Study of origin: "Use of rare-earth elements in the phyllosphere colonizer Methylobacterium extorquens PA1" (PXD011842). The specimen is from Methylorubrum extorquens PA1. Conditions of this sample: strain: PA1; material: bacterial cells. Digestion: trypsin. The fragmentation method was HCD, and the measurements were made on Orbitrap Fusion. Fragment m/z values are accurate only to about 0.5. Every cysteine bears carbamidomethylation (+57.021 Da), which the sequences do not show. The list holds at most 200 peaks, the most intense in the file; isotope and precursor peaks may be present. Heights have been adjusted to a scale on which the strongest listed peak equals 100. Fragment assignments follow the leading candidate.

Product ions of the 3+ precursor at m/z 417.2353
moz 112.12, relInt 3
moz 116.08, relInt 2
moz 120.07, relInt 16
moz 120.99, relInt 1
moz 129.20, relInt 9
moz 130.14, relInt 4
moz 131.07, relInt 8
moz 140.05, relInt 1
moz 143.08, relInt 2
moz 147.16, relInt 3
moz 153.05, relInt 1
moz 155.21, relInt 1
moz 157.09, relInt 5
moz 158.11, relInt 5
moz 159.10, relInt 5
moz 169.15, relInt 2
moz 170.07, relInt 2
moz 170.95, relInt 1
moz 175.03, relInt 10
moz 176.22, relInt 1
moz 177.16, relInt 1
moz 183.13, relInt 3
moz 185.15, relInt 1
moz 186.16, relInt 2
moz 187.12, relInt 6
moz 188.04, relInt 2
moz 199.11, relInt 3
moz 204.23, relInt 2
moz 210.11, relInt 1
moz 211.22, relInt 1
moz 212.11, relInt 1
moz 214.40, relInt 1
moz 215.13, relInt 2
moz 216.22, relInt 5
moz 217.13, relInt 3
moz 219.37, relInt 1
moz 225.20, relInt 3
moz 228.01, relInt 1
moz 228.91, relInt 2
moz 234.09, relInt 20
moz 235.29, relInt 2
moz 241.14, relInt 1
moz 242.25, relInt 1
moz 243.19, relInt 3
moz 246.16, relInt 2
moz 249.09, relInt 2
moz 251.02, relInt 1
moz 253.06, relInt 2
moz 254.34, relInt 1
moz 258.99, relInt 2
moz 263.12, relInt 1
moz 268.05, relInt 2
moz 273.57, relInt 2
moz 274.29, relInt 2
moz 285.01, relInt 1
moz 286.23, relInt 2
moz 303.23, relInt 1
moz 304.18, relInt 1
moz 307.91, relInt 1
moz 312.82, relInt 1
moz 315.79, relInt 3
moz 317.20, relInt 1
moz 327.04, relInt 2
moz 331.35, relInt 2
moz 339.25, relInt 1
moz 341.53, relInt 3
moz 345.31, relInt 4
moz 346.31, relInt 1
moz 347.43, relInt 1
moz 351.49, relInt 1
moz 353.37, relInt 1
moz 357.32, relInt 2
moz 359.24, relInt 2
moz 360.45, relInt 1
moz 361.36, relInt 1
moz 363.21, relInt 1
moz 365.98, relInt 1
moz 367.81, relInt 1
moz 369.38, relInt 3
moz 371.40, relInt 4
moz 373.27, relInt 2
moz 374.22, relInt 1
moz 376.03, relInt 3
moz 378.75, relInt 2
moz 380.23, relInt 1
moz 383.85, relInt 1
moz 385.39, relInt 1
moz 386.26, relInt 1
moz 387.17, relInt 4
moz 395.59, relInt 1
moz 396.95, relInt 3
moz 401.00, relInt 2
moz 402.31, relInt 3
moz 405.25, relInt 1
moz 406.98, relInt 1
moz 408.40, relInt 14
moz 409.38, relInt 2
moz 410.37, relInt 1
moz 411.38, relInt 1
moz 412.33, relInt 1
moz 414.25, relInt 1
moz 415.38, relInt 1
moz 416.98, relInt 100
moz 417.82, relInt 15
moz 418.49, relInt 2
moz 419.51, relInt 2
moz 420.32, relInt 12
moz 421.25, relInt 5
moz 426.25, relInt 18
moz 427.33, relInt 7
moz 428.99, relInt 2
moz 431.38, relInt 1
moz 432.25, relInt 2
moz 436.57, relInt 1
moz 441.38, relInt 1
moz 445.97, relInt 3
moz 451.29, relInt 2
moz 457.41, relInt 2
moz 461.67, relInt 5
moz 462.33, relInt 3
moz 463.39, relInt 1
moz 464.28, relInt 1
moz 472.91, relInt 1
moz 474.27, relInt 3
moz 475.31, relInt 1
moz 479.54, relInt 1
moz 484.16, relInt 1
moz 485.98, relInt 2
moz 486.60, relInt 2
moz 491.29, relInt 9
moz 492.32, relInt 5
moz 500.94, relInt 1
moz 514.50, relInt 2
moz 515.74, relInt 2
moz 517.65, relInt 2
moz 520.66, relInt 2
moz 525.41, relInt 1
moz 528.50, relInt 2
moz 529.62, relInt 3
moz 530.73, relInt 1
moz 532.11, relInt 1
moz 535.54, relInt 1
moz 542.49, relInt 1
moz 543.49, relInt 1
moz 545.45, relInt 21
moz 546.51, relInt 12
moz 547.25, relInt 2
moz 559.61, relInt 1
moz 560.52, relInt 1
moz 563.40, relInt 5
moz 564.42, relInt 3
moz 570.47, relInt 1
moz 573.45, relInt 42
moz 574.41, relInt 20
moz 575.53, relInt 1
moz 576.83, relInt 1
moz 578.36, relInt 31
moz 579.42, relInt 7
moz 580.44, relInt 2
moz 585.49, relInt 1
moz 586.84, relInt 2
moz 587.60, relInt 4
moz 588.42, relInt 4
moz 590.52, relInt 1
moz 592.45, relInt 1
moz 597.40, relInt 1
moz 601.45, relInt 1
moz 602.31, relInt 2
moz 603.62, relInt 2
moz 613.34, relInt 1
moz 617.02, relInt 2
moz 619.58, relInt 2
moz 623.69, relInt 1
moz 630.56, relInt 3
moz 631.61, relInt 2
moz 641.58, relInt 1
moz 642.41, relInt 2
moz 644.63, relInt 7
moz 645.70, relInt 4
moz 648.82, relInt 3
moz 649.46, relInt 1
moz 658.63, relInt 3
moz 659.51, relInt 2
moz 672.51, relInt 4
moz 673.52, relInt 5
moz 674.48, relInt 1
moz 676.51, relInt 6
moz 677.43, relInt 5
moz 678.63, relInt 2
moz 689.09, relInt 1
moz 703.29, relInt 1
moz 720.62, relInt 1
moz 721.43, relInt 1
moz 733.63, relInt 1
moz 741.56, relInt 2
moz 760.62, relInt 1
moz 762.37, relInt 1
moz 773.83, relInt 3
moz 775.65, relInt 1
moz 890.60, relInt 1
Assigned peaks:
mz,ion
234.09,y2
420.32,y4
491.29,y5
578.36,y6
426.25,b4
573.45,b5
672.51,b6
216.22,y2-H2O
345.31,y3-H2O
408.40,b4-H2O
371.40,b7-H2O++
129.20,a1 or y1-H2O
120.07,Imm-F
421.25,y4 13C
427.33,b4 13C
574.41,b5 13C
579.42,y6 13C
Suggested sequence: RIVGFVSAGESK
Reliability: 99%
Formula: C55H92N16O17 | Calculated mass: 1248.6826 Da | Precursor error: +1.1 ppm | Share of listed intensity explained: 31% | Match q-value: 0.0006 | Protein: Phosphatidylserine decarboxylase proenzyme (psd, B7KVN4) | Species: Methylorubrum extorquens | Residues the ladder does not order: R1-G4, G9-E10, S11-K12